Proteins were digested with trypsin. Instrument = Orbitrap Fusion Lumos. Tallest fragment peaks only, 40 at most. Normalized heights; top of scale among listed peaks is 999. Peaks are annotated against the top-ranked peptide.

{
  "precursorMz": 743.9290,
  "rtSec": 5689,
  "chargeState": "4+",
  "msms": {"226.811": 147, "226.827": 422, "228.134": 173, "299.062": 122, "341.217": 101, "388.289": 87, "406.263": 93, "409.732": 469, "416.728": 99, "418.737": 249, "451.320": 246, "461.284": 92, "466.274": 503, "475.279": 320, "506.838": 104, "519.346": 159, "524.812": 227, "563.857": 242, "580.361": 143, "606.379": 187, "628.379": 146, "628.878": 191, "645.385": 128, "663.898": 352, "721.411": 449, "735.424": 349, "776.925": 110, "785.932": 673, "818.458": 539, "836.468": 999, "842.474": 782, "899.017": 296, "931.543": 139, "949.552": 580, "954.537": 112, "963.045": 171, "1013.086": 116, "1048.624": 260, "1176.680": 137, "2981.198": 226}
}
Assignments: 228.134 = int(VQ) | 341.217 = int(IVQ) | 406.263 = b1+ | 451.320 = y1+ | 506.838 = y3++ | 519.346 = b2+ | 563.857 = y4++ | 580.361 = y2+ | 606.379 = b3+ | 628.379 = y5++ | 628.878 = y5++ isotope | 663.898 = y6++ | 721.411 = y7++ | 735.424 = b4+ | 776.925 = y8-H2O++ | 785.932 = y8++ | 818.458 = b5-H2O+ | 836.468 = b5+ | 842.474 = y9++ | 899.017 = y10++ | 931.543 = b6-H2O+ | 949.552 = b6+ | 954.537 = y11-NH3++ | 963.045 = y11++ | 1048.624 = b7+ | 1176.680 = b8+
Best hit: [+304.2071]-TLSETIVQLIEDAENK[+304.2071]EK[+304.2071]
Probability correct: 0.99
Mods: a TMTpro tag on the N-terminus, a TMTpro tag on K16 and a TMTpro tag on K18 | Formula: C112[13C]21H225N25[15N]6O43 | Error: -1.0 ppm | Bonds covered: 17 of 17 | Stretches of unproven order: none